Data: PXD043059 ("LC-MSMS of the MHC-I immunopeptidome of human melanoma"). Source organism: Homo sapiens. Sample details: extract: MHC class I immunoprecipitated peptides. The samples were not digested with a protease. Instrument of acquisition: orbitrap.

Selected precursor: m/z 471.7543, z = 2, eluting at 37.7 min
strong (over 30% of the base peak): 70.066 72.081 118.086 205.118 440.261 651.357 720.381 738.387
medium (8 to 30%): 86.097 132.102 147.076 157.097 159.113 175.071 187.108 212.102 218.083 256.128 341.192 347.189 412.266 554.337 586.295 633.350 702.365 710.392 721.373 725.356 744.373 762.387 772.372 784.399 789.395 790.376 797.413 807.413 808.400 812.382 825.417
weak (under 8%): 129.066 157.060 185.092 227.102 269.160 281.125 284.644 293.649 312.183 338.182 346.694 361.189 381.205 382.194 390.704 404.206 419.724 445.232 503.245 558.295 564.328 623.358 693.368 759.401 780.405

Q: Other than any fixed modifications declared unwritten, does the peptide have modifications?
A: None.

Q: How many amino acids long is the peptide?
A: Length: 9 residues.

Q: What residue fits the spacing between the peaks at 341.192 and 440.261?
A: With a residue mass of 99.068, valine (V) matches the gap of 99.069.

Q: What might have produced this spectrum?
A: SPRVPNSSV
Confidence: secure
Competing matches: none in contention

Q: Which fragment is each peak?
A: 118.086 (y1+), 205.118 (y2+), 503.245 (y5+), 185.092 (b2+), 341.192 (b3+), 440.261 (b4+), 269.160 (b5++), 651.357 (b6+), 738.387 (b7+), 825.417 (b8+), 187.108 (y2-H2O+), 419.724 (y8-NH3++), 633.350 (b6-H2O+), 720.381 (b7-H2O+), 361.189 (b7-NH3++), 807.413 (b8-H2O+), 808.400 (b8-NH3+), 404.206 (b8-H2O++), 157.097 (a2+), 412.266 (a4+), 623.358 (a6+), 710.392 (a7+), 147.076 (SS-CO internal), 157.060 (SS-H2O internal), 175.071 (SS internal), 212.102 (PN internal), 564.328 (PRVPN internal), 70.066 (Imm-P), 72.081 (Imm-V)
Probably mixed in: SPARSSPEL [z=2] - 132.102 (y1+), 256.128 (b3+), 445.232 (y4+), 586.295 (b6+), 759.401 (y7+)